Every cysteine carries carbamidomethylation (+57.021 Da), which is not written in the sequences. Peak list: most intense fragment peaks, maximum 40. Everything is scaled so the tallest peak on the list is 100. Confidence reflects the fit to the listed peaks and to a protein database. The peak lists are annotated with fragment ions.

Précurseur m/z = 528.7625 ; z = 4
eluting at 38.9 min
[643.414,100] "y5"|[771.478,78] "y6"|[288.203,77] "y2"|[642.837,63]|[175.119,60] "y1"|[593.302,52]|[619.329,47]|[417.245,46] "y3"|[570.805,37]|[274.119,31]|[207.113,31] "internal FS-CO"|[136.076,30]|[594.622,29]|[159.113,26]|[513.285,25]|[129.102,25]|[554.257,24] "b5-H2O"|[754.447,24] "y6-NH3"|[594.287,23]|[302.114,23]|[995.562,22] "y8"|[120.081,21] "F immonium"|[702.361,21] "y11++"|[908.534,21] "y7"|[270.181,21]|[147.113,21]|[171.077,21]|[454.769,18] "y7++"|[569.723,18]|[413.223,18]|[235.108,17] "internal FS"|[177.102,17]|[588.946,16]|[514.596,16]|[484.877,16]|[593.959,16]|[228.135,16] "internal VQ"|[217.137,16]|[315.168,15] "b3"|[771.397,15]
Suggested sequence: QSVQEHCTFSHQLLELR 0.99
PTMs: only the fixed ones; Formula: C90H142N28O29S; Intensity explained: 49%; Source protein: Nesprin-3 (SYNE3, Q6ZMZ3); Position in protein: 645-661

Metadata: Sampled organism(s): Homo sapiens. The proteins were cleaved with trypsin. The technique used to fragment the peptides was HCD.